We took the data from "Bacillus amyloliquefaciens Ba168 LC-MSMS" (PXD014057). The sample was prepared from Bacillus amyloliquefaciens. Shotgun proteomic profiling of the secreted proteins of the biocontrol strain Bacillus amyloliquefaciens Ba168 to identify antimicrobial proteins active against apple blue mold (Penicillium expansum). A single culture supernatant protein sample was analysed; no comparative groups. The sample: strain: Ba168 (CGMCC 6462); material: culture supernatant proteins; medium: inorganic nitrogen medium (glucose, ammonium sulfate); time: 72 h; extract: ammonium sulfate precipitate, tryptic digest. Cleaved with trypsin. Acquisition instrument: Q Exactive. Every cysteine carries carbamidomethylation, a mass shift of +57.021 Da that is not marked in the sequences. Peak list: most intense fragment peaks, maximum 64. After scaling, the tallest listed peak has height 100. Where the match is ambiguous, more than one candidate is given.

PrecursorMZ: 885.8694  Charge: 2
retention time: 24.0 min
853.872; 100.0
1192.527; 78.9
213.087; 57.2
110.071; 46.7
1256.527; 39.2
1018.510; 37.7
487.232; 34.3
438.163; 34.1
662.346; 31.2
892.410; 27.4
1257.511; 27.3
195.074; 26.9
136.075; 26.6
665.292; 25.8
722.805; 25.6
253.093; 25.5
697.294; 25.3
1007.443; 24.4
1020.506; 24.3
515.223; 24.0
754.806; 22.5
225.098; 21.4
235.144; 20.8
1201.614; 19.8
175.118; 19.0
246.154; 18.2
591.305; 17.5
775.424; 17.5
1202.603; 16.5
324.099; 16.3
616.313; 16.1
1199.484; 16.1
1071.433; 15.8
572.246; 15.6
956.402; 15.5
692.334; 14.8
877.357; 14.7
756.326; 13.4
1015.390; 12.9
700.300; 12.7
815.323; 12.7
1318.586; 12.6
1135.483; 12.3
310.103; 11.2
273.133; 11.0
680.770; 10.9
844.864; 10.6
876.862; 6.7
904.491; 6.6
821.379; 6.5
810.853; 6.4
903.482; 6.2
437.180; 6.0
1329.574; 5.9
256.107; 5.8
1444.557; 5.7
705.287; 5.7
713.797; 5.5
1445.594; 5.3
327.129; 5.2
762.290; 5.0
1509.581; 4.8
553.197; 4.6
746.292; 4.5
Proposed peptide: YVDHGQDAEYAM[+15.9949]EAR
Certainty: 99%
Elemental formula: C74H107N21O28S | Precursor error: -4.1 ppm | Matched intensity: 49% | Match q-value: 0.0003 | Measured neutral mass: 1769.724 Da | Residues the ladder does not order: Y1-V2, A8-E9, Y10-E13
Labelled peaks:
110.071: imm(H)
136.075: imm(Y)
175.118: y1
235.144: a2
246.154: y2
515.223: b4
572.246: b5
665.292: y12-64^2+
692.334: y6-64
697.294: y12^2+
700.300: b6
722.805: y13-64^2+
746.292: y13-17^2+
754.806: y13^2+
756.326: y6
815.323: b7
821.379: y7-64
853.872: precursor-64^2+
876.862: precursor-18^2+
877.357: precursor-17^2+
892.410: y8-64
956.402: y8
1007.443: y9-64
1015.390: b9
1071.433: y9
1199.484: y10
1256.527: y11
1329.574: y12-64